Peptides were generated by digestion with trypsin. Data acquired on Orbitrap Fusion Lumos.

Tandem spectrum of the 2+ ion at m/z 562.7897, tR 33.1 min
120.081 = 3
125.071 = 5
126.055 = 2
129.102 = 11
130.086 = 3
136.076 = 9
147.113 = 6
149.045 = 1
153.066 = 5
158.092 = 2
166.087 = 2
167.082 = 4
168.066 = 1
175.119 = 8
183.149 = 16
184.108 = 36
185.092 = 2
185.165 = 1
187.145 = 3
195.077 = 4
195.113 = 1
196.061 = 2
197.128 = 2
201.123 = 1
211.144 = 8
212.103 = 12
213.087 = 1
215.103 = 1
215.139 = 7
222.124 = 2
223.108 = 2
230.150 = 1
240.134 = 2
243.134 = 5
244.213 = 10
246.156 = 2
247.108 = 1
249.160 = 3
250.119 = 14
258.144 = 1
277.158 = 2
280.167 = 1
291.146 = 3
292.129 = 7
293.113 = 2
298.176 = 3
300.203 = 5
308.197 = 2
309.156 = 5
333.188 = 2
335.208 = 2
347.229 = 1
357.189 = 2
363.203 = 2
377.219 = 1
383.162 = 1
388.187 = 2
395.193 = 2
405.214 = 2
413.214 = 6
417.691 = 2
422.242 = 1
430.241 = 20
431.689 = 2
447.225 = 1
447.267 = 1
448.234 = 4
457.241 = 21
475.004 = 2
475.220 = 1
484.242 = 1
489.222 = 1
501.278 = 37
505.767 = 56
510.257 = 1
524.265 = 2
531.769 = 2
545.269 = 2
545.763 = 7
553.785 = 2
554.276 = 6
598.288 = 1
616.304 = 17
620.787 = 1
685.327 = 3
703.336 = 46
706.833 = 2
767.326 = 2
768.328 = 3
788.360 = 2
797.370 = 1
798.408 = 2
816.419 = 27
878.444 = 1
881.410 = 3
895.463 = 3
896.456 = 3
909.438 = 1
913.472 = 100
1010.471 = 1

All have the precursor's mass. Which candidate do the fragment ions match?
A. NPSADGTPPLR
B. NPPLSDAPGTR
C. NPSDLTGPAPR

Answer: B (NPPLSDAPGTR).

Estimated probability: 0.99
Annotation:
m/z 913.472: y9
m/z 505.767: y10²⁺
m/z 703.336: y7
m/z 501.278: y5
m/z 184.108: a2
m/z 816.419: y8
m/z 457.241: y9²⁺
m/z 430.241: y4
m/z 616.304: y6
m/z 183.149: PL-CO internal
m/z 212.103: b2
m/z 175.119: y1
m/z 211.144: PL internal
m/z 292.129: b3-NH3
m/z 554.276: precursor-NH3²⁺
m/z 413.214: y4-NH3
m/z 309.156: b3
m/z 195.077: b2-NH3
m/z 448.234: y9-H2O²⁺
m/z 685.327: y7-H2O
m/z 298.176: PLS internal
m/z 291.146: b3-H2O
m/z 895.463: y9-H2O
m/z 798.408: y8-H2O
m/z 553.785: precursor-H2O²⁺
m/z 308.197: PPL internal
m/z 158.092: y1-NH3
m/z 405.214: b4-NH3
m/z 333.188: y3
m/z 201.123: LS internal
m/z 422.242: b4
m/z 195.113: PP internal
m/z 484.242: PLSDA internal
m/z 598.288: y6-H2O
m/z 510.257: PPLSD internal
m/z 280.167: PLS-H2O internal